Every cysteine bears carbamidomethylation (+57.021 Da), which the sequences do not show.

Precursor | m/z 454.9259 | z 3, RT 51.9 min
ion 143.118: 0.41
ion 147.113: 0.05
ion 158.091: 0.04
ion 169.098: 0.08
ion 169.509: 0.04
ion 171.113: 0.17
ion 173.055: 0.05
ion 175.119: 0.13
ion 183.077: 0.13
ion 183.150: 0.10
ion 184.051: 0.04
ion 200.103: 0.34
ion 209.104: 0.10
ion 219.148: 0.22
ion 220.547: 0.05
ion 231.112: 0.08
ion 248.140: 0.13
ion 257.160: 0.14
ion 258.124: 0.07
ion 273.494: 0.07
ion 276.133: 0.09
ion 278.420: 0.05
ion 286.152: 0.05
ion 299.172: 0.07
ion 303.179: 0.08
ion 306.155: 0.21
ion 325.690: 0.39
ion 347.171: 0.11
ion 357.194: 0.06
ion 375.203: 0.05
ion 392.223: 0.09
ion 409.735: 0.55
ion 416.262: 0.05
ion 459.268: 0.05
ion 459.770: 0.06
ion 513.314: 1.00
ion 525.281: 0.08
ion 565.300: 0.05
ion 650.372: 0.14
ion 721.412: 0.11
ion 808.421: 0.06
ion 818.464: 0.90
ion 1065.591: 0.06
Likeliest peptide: VAQFVPAHPIAGR
Assignment confidence: 99%
PTMs: none
Elemental formula: C63H99N19O15
Mass error: -0.7 ppm
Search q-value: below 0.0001
Protein: prephenate dehydrogenase (tyrA, Q1LQH2)
Position in protein: 121-133
Taxon: Cupriavidus metallidurans
Residues whose order the peaks leave open: V1-A2, A11-G12
Fragment matches: y5 513.31, y8 818.46, y8++ 409.74, a2 143.12, y6++ 325.69, internal AQ 200.10, internal PAH 306.16, b2 171.11, y5++ 257.16, y6 650.37, y1 175.12, internal QF-CO 248.14, y7 721.41, internal AQF 347.17, internal AH 209.10, internal QF 276.13, internal PA 169.10, y3 303.18, b3 299.17, y9++ iso1 459.77, y4 416.26, internal QFV 375.20, y9++ 459.27, y3-NH3 286.15, y1-NH3 158.09

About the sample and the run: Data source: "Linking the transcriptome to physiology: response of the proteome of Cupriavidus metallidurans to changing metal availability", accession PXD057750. Organism of origin: Cupriavidus metallidurans CH34. Experimental condition: medium: Tris-buffered mineral salt medium with sodium gluconate. Proteins were cut into peptides with trypsin. Acquired on Orbitrap Exploris 480 with HCD.